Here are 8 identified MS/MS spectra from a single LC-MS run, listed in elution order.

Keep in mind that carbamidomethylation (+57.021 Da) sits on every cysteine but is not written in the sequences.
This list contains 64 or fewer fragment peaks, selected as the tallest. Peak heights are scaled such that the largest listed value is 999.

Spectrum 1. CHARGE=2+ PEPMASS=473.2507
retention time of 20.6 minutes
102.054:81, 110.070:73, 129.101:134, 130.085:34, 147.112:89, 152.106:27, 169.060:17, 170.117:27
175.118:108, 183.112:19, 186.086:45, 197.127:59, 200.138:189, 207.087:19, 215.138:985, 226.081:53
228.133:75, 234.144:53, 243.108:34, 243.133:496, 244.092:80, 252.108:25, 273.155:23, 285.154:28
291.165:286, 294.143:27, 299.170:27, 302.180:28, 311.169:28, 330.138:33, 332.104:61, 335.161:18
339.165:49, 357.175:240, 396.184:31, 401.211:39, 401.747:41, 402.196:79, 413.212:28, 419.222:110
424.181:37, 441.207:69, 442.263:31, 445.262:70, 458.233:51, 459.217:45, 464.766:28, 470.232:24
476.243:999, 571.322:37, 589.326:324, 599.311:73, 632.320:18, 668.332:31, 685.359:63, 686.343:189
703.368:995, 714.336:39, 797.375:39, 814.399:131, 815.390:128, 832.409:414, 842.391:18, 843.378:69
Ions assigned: immonium E = 102.054, y1-H2O+ = 129.101, y1-NH3+ = 130.085, y1+ = 147.112, int GQ = 186.086, int NI-CO = 200.138, a2+ = 215.138, int EN-H2O = 226.081, int NI = 228.133, y2+ = 234.144, int GQG = 243.108, b2+ = 243.133, int EN = 244.092, y3-H2O+ = 273.155, int NIG = 285.154, y3+ = 291.165, int IGQ = 299.170, int GQGS = 330.138, b3-H2O+ = 339.165, b3+ = 357.175, y4-H2O+ = 401.211, y4-NH3+ = 402.196, int NIGQ = 413.212, y4+ = 419.222, y5-H2O+ = 458.233, y5-NH3+ = 459.217, y5+ = 476.243, y6-H2O+ = 571.322, y6+ = 589.326, y7-H2O+ = 685.359, y7-NH3+ = 686.343, y7+ = 703.368, y8-H2O+ = 814.399, y8-NH3+ = 815.390, y8+ = 832.409
What it could be:
1) LENIGQGSK, probability 99%
Molecular formula: C39H68N12O15
Error: -6.2 ppm
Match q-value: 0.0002
Protein: Prokaryotic RING finger family 4 (Fjoh_4747, A5FAM6)
Organism: Flavobacterium johnsoniae

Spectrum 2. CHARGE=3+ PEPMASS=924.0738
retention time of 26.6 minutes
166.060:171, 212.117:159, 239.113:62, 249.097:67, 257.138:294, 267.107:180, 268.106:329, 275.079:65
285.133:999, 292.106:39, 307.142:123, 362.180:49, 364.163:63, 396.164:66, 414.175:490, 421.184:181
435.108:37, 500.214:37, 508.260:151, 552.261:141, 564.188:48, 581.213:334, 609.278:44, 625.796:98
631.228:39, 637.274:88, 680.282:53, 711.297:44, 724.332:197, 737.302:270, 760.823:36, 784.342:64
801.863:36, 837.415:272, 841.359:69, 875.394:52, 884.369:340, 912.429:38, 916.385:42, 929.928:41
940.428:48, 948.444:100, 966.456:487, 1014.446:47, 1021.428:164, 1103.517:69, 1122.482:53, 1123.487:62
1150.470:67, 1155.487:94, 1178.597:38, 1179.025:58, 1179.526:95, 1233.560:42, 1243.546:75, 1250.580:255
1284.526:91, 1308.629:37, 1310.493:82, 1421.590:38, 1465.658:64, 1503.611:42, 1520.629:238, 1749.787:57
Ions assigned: int HE-CO = 239.113, int HE-H2O = 249.097, a2+ = 257.138, int HE = 267.107, int CGG = 275.079, b2+ = 285.133, y2+ = 307.142, y3+ = 364.163, b3-H2O+ = 396.164, b3+ = 414.175, y4+ = 421.184, int CGGC = 435.108, int PICE = 500.214, int HRVD = 508.260, y5-NH3+ = 564.188, y5+ = 581.213, b10++ = 625.796, int PICEH = 637.274, y6+ = 680.282, y7+ = 737.302, y13++ = 760.823, int PICEHF = 784.342, b14++ = 875.394, y8+ = 884.369, y17++ = 1014.446, y9+ = 1021.428, y19++ = 1122.482, y10+ = 1150.470, y20++ = 1179.025, y20++ 13C = 1179.526, b10-NH3+ = 1233.560, y21++ = 1243.546, b10+ = 1250.580, y11+ = 1310.493, y13-NH3+ = 1503.611, y13+ = 1520.629, b14+ = 1749.787
What it could be:
1) FHELSEHRVDPICEHFGVCGGCK, probability 99%
Molecular formula: C118H176N36O36S3
Error: -7.7 ppm
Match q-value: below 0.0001
Protein: RNA methyltransferase, TrmA family (Fjoh_2500, A5FGZ1)
Organism: Flavobacterium johnsoniae

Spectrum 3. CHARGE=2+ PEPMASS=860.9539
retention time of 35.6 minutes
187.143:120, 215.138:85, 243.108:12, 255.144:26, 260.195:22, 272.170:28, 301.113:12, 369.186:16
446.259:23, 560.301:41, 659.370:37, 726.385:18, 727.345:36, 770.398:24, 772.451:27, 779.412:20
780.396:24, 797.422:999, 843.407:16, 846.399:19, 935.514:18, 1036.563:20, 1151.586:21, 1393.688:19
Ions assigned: a2+ = 187.143, b2+ = 215.138, y2+ = 260.195, int NGE = 301.113, y4+ = 446.259, y5+ = 560.301, y6+ = 659.370, y7+ = 772.451, y8+ = 935.514, y9+ = 1036.563, y10+ = 1151.586, y12+ = 1393.688
What it could be:
1) TLINQDTYLVNGELK, probability 99%
Molecular formula: C76H125N19O26
Error: -6.4 ppm
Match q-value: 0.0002
Protein: Aldehyde dehydrogenase (Fjoh_4869, A5FA99)
Organism: Flavobacterium johnsoniae

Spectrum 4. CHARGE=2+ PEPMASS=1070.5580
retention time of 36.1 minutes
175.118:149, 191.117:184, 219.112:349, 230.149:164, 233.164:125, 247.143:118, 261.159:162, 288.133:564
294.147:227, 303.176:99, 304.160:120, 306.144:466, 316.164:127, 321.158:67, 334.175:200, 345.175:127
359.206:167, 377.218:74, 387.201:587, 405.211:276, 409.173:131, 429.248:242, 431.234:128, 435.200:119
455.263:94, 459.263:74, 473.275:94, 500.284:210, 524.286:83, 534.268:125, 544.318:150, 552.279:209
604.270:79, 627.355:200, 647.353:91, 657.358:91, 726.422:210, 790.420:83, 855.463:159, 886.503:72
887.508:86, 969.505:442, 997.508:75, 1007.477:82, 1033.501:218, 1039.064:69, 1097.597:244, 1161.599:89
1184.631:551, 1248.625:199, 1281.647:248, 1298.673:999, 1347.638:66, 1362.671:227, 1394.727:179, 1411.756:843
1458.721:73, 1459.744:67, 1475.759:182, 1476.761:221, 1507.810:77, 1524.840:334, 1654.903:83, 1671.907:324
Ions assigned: y1+ = 175.118, a2+ = 191.117, b2+ = 219.112, b3-H2O+ = 288.133, y2+ = 303.176, b3+ = 306.144, int FSV-H2O = 316.164, int FSV = 334.175, a4+ = 377.218, b4-H2O+ = 387.201, b4+ = 405.211, y3+ = 431.234, a5+ = 524.286, b5-H2O+ = 534.268, y4+ = 544.318, b5+ = 552.279, y5-CH4SO+ = 627.355, b6-H2O+ = 647.353, y6-CH4SO+ = 726.422, y6+ = 790.420, y7-CH4SO+ = 855.463, y8-CH4SO+ = 969.505, y8+ = 1033.501, y9-CH4SO+ = 1097.597, y9+ = 1161.599, y10-CH4SO+ = 1184.631, y10+ = 1248.625, y11-CH4SO+ = 1298.673, y11+ = 1362.671, y12-CH4SO+ = 1411.756, y12-NH3+ = 1458.721, y12+ = 1475.759, y12+ 13C = 1476.761, y13-CH4SO+ = 1524.840, y14-CH4SO+ = 1671.907
What it could be:
1) AFSVFILNSKNEVM[Oxidation]LQQR, probability 99%
Molecular formula: C95H154N26O28S
Error: -6.2 ppm
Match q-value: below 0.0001
Protein: Isopentenyl-diphosphate delta-isomerase (Fjoh_0269, A5FNB0)
Organism: Flavobacterium johnsoniae

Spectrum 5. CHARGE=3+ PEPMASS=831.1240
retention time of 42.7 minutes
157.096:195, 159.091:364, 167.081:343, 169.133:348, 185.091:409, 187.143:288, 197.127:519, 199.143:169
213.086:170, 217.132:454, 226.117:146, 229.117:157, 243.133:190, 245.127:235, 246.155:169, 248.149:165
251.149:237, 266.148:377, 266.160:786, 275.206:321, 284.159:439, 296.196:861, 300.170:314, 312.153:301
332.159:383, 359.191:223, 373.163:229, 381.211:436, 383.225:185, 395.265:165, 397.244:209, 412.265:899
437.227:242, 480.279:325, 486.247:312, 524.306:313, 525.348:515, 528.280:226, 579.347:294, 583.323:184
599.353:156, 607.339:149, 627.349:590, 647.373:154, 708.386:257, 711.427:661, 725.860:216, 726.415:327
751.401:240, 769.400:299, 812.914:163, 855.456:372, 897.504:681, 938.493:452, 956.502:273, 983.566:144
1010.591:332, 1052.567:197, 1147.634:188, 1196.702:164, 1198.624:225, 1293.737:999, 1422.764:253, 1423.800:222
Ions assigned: int PS-CO = 157.096, immonium W = 159.091, int PS-H2O = 167.081, int PV-CO = 169.133, int PS = 185.091, int PV = 197.127, int VV = 199.143, a2+ = 217.132, int VE = 229.117, int IE = 243.133, b2+ = 245.127, int IH = 251.149, int SPV-H2O = 266.148, int HK = 266.160, y2+ = 275.206, int SPV = 284.159, int PVV = 296.196, int LW = 300.170, b3+ = 332.159, int WW = 373.163, int PSPV = 381.211, int SPVV = 383.225, int PVVV = 395.265, int PSVL = 397.244, y3+ = 412.265, int WIH = 437.227, int PSPVV = 480.279, int LWW = 486.247, int PVVVE = 524.306, y4+ = 525.348, b5+ = 528.280, int PSPVVV = 579.347, int PSVLW = 583.323, a6+ = 599.353, b6+ = 627.349, y10++ = 647.373, y5+ = 711.427, b7+ = 726.415, int PSVLWW = 769.400, b8+ = 855.456, y6+ = 897.504, b9-H2O+ = 938.493, b9+ = 956.502, y7+ = 1010.591, y9+ = 1196.702, b11+ = 1198.624, y10+ = 1293.737, y11+ = 1422.764
What it could be:
1) FPSPVVVETIEPSVLWWIHKK, probability 98%
Molecular formula: C122H183N27O29
Error: -7.0 ppm
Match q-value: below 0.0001
Protein: Cyclic nucleotide-binding protein (Fjoh_2842, A5FFZ9)
Organism: Flavobacterium johnsoniae

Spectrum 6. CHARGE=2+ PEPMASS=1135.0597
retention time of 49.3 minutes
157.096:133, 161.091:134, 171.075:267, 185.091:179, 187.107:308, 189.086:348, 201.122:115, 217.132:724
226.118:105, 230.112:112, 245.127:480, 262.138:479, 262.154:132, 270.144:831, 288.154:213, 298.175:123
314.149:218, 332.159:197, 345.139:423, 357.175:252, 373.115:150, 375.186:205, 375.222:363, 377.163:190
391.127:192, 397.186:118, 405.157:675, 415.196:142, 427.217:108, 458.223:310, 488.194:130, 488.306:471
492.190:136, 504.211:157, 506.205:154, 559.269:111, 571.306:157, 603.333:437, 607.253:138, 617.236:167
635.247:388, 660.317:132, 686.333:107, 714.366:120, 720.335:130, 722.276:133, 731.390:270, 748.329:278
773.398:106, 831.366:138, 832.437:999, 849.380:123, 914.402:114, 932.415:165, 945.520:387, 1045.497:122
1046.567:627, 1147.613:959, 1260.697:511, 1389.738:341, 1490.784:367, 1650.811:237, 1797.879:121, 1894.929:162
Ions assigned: int SP-CO = 157.096, a2+ = 161.091, b2-H2O+ = 171.075, int SP = 185.091, int VS = 187.107, b2+ = 189.086, int TV = 201.122, int PF-CO = 217.132, int TQ = 230.112, int PF = 245.127, y2+ = 262.138, b3-H2O+ = 270.144, b3+ = 288.154, int SPF-H2O = 314.149, int SPF = 332.159, int TQD = 345.139, b4-H2O+ = 357.175, int CTE-H2O = 373.115, b4+ = 375.186, y3+ = 375.222, int CTE = 391.127, int PFC = 405.157, int ITQD = 458.223, y4+ = 488.306, int SPFC = 492.190, int CTEL = 504.211, int PFCT = 506.205, y5+ = 603.333, int PFCTE = 635.247, y6-NH3+ = 714.366, y6+ = 731.390, int PFCTEL = 748.329, y7+ = 832.437, y8+ = 945.520, y9+ = 1046.567, y10+ = 1147.613, y11+ = 1260.697, y12+ = 1389.738, y13+ = 1490.784, y14+ = 1650.811, y15+ = 1797.879
What it could be:
1) STVSPFCTELTTITQDLLDK, probability 99%
Molecular formula: C98H161N23O36S
Error: -6.5 ppm
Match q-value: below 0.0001
Protein: Exonuclease, RNase T and DNA polymerase III (Fjoh_4730, A5FAP0)
Organism: Flavobacterium johnsoniae

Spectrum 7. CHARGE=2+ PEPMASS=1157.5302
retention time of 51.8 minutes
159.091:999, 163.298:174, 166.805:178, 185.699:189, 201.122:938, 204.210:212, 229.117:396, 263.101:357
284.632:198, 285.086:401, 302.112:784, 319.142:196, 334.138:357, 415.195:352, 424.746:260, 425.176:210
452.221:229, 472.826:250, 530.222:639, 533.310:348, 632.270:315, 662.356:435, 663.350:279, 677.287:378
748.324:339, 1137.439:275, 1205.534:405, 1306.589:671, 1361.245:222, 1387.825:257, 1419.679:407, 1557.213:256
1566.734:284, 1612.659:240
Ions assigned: immonium W = 159.091, a2+ = 201.122, b2+ = 229.117, int DF = 263.101, int WD = 302.112, int DFA = 334.138, b3+ = 415.195, b4+ = 530.222, y4+ = 533.310, y5+ = 662.356, b5+ = 677.287, b6+ = 748.324, y10+ = 1205.534, y11+ = 1306.589, y12+ = 1419.679, y13+ = 1566.734
What it could be:
1) DIWDFAFITADDNQECIIK, probability 99%
Molecular formula: C104H152N24O34S
Error: -7.1 ppm
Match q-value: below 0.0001
Protein: Uncharacterized protein (Fjoh_1026, A5FL53)
Organism: Flavobacterium johnsoniae

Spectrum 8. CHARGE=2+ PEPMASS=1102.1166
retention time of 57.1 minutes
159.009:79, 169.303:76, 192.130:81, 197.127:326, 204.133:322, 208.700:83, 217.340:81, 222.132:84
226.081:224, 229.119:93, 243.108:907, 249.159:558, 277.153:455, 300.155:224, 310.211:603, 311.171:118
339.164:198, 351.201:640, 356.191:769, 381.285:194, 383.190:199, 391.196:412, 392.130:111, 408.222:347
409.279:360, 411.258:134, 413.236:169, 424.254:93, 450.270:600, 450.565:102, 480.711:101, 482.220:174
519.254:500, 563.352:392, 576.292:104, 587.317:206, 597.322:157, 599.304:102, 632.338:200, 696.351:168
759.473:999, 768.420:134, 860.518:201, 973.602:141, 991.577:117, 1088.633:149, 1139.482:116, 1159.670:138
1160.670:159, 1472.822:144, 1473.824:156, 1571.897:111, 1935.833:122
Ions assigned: int PV = 197.127, y2+ = 204.133, int VE = 229.119, int NQ = 243.108, a2+ = 249.159, b2+ = 277.153, int VEA = 300.155, int PVI = 310.211, y3+ = 351.201, int INQ = 356.191, b3+ = 391.196, int PVIV = 409.279, int LTPV = 411.258, int IVEA = 413.236, y4+ = 450.270, b4+ = 519.254, y5+ = 563.352, b5+ = 632.338, y7+ = 759.473, y8+ = 860.518, y9+ = 973.602, y10+ = 1088.633, y11+ = 1159.670, y11+ 13C = 1160.670, y14+ = 1472.822, y14+ 13C = 1473.824, y15+ = 1571.897
What it could be:
1) YINQIVEALADLTPVIVFGK, probability 99%
Molecular formula: C104H167N23O29
Error: -5.2 ppm
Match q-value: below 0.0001
Protein: Uroporphyrinogen decarboxylase (hemE, A5FLE7)
Organism: Flavobacterium johnsoniae

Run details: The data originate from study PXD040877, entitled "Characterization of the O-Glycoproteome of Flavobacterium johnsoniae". Sample origin: Flavobacterium johnsoniae UW101. Sample conditions: strain: UW101; material: soluble fraction; extract: SDS-PAGE gel bands, trypsin digest. Enzyme used for proteolysis: trypsin. Instrument of acquisition: Orbitrap Fusion Lumos.